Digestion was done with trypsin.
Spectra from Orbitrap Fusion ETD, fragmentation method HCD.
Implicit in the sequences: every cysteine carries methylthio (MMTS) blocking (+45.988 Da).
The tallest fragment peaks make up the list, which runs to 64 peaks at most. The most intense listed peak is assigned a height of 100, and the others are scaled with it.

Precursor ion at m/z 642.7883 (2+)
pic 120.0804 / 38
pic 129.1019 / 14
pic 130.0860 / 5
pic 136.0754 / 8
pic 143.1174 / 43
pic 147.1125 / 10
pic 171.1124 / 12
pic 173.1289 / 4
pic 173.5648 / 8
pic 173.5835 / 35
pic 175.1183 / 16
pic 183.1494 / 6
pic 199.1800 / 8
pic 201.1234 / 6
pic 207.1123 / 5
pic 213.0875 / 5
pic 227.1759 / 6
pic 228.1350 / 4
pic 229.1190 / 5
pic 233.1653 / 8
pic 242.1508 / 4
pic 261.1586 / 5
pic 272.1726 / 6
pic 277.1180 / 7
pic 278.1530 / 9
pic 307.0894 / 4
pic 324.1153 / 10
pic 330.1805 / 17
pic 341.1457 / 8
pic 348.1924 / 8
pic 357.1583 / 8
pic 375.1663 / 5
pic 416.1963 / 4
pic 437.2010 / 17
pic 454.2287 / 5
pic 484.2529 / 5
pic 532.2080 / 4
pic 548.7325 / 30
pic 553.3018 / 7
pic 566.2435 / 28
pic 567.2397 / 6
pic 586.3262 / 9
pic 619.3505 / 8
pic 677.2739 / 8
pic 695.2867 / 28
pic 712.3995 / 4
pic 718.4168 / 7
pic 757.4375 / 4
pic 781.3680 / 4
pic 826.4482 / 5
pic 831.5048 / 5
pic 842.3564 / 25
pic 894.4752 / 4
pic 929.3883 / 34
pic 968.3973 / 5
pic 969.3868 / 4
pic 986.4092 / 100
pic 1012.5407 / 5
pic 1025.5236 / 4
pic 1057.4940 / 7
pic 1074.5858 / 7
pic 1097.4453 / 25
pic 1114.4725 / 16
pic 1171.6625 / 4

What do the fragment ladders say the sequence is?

A neutral mass of 1283.562 Da follows from the precursor at m/z 642.7883 with charge 2+.

y series read C-terminus first; origin at water plus a proton (19.018):
y1 175.1183: +156.1005 = R
y2 324.1153: +148.9970 = C(+45.99)
y3 437.2010: +113.0857 = L/I
y4 566.2435: +129.0425 = E
y5 695.2867: +129.0432 = E
y6 842.3564: +147.0697 = F
y7 929.3883: +87.0319 = S
y8 986.4092: +57.0209 = G
y9 1114.4725: +128.0633 = Q
Remainder from the last y ion to MH+: 170.10 = a gap that could be A + V, or G + L/I

Partial sequence: (170.10 Da)QGSFEELCR. Any L could be I.

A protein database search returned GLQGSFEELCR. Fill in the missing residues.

170.10: GL, 170.106 by calculation
Peptide mass: 1283.564 Da (calculated).

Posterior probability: 99%
Identified fragments: 175.1183 [y1] | 324.1153 [y2] | 437.2010 [y3] | 566.2435 [y4] | 695.2867 [y5] | 842.3564 [y6] | 929.3883 [y7] | 986.4092 [y8] | 1114.4725 [y9] | 171.1124 [b2] | 307.0894 [y2-NH3] | 677.2739 [y5-H2O] | 968.3973 [y8-H2O] | 969.3868 [y8-NH3] | 1097.4453 [y9-NH3] | 548.7325 [y9-H2O++] | 143.1174 [a2] | 242.1508 [LQ internal] | 277.1180 [FE internal] | 120.0804 [imm(F)]